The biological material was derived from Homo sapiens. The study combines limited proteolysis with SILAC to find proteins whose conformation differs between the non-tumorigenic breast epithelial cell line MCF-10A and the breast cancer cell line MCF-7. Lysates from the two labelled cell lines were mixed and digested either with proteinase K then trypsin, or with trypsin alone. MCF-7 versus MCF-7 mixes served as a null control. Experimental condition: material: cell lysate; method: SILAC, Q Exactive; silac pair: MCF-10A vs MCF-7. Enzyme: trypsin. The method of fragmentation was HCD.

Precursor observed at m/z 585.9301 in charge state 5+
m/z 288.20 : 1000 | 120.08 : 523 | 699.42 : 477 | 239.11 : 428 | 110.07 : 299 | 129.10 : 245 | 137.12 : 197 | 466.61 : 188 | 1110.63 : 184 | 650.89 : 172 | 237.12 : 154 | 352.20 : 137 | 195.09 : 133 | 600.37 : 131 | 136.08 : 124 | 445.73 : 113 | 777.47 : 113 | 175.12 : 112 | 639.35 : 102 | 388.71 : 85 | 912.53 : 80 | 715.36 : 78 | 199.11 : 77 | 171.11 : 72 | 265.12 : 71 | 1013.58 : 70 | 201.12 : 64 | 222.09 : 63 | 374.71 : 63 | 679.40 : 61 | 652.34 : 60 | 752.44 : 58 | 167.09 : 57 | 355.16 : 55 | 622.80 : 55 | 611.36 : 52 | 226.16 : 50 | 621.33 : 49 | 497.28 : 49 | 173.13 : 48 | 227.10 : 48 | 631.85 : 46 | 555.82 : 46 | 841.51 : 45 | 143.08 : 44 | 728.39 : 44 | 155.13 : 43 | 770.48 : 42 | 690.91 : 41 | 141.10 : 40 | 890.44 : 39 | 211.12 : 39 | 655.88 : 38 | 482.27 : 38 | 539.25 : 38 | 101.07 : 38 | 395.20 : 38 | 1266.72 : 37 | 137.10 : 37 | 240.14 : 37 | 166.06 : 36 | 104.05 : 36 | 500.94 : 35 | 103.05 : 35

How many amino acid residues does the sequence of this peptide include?
Length: 26 residues.

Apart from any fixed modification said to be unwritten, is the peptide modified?
No, none.

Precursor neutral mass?
Using (m/z − 1.00728) × 5, the mass is 2924.614 Da.

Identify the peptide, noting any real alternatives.
1) THLSLSHNPEQKGVPTGFILPIRDIR, very strong, 99%

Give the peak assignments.
y1 +R: 175.12
y2 +I: 288.20
y10 2+: 600.37
y11 2+ +T: 650.89
y12 2+ +P: 699.42
y12 3+: 466.61
y14 2+ +GV: 777.47
y15 2+ +K: 841.51
y18 3+ +PEQ: 679.40
b2 +TH: 239.11
b3 +L: 352.20
b6 +SLS: 639.35
b7 2+ +H: 388.71
b8 2+ +N: 445.73
b11 2+ +PEQ: 622.80
b13 2+ +KG: 715.36
y6-NH3: 752.44
b6-H2O: 621.33
a2: 211.12
PT-CO internal: 171.11
LS-CO internal: 173.13
PT internal: 199.11
LS internal: 201.12
PE internal: 227.10
PEQ internal: 355.16
PIRD internal: 482.27
immonium Q: 101.07
immonium H: 110.07
immonium F: 120.08

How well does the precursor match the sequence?
Error +5.3 ppm vs. calculated m/z 585.9270.